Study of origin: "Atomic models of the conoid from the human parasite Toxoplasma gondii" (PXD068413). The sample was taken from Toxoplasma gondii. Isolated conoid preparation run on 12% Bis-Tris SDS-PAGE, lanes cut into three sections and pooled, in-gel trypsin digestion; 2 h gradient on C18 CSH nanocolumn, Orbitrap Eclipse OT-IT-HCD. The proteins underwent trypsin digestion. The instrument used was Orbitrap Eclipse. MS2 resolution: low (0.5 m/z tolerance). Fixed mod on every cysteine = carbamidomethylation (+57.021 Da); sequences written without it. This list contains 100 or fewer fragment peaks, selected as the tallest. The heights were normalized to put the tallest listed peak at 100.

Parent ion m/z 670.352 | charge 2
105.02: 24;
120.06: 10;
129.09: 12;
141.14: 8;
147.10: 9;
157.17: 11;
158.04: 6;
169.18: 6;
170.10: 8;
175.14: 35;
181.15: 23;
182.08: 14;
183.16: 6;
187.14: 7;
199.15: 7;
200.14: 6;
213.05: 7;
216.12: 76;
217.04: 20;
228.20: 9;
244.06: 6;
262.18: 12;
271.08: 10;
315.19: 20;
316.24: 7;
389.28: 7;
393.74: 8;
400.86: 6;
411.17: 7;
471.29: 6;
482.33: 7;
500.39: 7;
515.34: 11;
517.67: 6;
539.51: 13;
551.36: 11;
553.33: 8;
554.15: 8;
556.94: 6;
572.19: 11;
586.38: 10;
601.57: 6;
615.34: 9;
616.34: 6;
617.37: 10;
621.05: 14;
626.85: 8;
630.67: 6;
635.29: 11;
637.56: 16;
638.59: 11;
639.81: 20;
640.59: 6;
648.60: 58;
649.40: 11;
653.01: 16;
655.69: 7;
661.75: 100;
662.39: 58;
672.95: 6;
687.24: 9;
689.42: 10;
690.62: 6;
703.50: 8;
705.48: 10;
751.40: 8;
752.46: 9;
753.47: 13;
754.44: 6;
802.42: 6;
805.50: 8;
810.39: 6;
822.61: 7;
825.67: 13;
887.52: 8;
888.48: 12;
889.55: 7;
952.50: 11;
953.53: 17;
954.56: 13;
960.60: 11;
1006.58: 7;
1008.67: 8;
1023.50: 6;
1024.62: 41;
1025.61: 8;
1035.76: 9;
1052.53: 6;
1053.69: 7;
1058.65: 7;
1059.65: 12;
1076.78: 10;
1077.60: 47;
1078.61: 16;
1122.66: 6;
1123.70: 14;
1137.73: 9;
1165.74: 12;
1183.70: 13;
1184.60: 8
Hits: {"RATGESTTFTIR": "99%"}
Modifications: none; Calculated monoisotopic mass: 1338.6892 Da; Intensity explained: 21%; From protein: Rhoptry neck protein RON5 (RON5, S8ERS3); Location: 1238-1249; Order not shown by the fragments: T3-E5, S6-T7, T8-F9
Marked peaks:
y1	175.14
y3	389.28
y5	637.56
y7	825.67
y10^2	556.94
y11	1183.70
b2	228.20
b5	515.34
b7	703.50
b10	1052.53
b11	1165.74
y1-18	157.17
a1	129.09
precursor-18^2	661.75
imm F	120.06
y11+i	1184.60